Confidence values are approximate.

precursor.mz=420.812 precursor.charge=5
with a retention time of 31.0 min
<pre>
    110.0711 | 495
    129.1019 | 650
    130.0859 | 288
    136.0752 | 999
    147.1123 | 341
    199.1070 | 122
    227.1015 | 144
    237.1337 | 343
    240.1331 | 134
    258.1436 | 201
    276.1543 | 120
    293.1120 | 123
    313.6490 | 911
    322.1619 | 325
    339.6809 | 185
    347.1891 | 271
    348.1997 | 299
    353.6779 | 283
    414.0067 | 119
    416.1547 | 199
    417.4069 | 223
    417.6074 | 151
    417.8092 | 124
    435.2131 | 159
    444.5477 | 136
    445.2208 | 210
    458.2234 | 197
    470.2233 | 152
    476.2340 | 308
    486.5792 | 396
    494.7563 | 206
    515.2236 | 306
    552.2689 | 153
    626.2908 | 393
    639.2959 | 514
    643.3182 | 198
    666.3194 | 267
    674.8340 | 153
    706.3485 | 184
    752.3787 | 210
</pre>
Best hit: KVHYDPEKDVHIYEAQ[+0.9840]K
Probability: 99%
PTMs: deamidation on Q16; Elemental formula: C95H142N24O30; Calculated monoisotopic mass: 2099.0324 Da; Bond coverage: 11 of 16; Source protein: Protein N-lysine methyltransferase METTL21A (METTL21A, Q8WXB1); Protein positions: 195-211
Assignments: 110.0711 [imm. H], 129.1019 [y1-H2O+], 130.0859 [y1-NH3+], 136.0752 [imm. Y], 147.1123 [y1+], 199.1070 [PE-CO internal], 227.1015 [PE internal], 237.1337 [VH internal], 258.1436 [y2-H2O+], 276.1543 [y2+], 293.1120 [YE internal], 313.6490 [b5-NH3++], 322.1619 [b5++], 347.1891 [y3+], 348.1997 [b3-NH3+], 416.1547 [HYD internal], 417.4069 [p-NH3^5], 417.6074 [p-NH3^5 isotope], 417.8092 [p-NH3^5 2nd isotope], 435.2131 [b7++], 445.2208 [y7++], 458.2234 [y4-H2O+], 470.2233 [DPEK internal], 476.2340 [y4+], 486.5792 [y12+++], 494.7563 [y8++], 515.2236 [VHYD internal], 552.2689 [y9++], 626.2908 [b5-NH3+], 639.2959 [y5+], 643.3182 [b5+], 666.3194 [b11-NH3++], 674.8340 [b11++], 706.3485 [PEKDVH internal], 752.3787 [y6+]

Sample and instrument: Sample source (organism): Homo sapiens. Proteins were digested with trypsin. These are HCD spectra.